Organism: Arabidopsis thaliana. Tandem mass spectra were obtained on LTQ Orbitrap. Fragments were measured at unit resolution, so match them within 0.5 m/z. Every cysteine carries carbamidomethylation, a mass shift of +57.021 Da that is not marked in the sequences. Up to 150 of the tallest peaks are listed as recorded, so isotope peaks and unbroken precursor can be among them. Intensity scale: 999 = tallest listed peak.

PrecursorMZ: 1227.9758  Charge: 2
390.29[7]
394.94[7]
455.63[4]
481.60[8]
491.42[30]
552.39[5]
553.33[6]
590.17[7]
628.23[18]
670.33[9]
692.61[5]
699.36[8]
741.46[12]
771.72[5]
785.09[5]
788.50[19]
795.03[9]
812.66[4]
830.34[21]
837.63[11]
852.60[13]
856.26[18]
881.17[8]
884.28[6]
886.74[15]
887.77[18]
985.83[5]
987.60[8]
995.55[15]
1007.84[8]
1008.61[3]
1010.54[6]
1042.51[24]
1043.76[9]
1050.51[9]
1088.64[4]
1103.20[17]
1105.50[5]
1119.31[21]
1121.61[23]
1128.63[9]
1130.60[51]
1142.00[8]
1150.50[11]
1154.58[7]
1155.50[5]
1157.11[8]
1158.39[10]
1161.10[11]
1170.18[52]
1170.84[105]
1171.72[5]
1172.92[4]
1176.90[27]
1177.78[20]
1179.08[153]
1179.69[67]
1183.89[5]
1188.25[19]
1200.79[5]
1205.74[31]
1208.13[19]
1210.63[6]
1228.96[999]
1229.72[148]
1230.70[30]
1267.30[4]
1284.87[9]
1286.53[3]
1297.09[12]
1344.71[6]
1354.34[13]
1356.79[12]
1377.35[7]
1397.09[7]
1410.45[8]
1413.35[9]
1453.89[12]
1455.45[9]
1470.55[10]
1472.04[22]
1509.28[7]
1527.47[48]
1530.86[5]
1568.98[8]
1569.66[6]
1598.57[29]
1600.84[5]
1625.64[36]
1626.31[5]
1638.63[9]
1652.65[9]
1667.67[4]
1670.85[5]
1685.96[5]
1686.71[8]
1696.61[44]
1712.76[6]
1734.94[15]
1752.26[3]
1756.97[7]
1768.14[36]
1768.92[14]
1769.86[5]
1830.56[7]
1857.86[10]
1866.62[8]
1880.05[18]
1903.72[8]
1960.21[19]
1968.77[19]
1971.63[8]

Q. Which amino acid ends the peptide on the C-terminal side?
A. R, arginine.

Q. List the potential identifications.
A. ITESEQAAGDS[Phospho]DEGVDS[Phospho]ITTGGR
Confidence: 85%
Could also be: ITESEQAAGDS[Phospho]DEGVDSIT[Phospho]TGGR [10%]

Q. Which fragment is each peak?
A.
precursor-H3PO4++ 1179.08
y15-H3PO4+ 1527.47
y16+ 1696.61
y15+ 1625.64
y5+ 491.42
y16-H3PO4+ 1598.57
y10+ 1042.51
b8+ 830.34
y8-H3PO4+ 788.50
b7-H2O+ 741.46
b6-H2O+ 670.33
b18-H3PO4+ 1866.62
y11-NH3+ 1154.58
y4+ 390.29
b15+ 1569.66
y11-NH3+ isotope 1155.50
b16-NH3+ 1667.67
y12+ 1286.53